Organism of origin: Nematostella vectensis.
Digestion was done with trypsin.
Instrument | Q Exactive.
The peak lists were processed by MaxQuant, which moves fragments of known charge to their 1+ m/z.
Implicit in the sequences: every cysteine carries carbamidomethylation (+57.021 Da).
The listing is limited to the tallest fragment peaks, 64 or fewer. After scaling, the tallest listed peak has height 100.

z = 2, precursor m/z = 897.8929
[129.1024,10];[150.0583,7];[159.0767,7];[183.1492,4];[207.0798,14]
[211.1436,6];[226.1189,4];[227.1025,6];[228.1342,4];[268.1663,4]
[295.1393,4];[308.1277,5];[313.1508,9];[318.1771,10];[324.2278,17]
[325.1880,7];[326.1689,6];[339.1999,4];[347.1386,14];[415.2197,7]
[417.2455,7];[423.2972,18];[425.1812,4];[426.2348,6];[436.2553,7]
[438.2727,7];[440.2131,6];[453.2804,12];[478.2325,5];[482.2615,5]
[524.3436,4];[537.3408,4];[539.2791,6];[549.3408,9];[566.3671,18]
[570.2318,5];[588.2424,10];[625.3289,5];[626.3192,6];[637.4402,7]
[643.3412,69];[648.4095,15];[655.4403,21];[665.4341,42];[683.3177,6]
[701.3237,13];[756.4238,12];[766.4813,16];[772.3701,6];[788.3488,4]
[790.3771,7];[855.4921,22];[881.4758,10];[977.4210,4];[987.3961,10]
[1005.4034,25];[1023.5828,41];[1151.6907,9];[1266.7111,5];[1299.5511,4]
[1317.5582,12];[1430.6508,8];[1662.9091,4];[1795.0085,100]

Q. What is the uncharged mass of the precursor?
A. It is 1793.771 Da, since (m/z − 1.00728) × 2 gives that value.

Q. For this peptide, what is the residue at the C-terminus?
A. Residue: methionine (M).

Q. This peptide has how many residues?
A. 17 residues in total.

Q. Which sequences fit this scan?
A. ETHGYLSGCPTNLGTGM [high, 99%]

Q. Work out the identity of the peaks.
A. y1 150.0583; y2 207.0798; y3 308.1277; y5 478.2325; y8 790.3771; b4 425.1812; b5 588.2424; b6 701.3237; b7 788.3488; b9 1005.4034; b12 1317.5582; b13 1430.6508; y4-H2O 347.1386; y8-H2O 772.3701; b5-H2O 570.2318; b6-H2O 683.3177; b9-H2O 987.3961; b12-H2O 1299.5511; a9 977.4210; int. PTN-H2O 295.1393; int. PTN 313.1508; int. PTNL 426.2348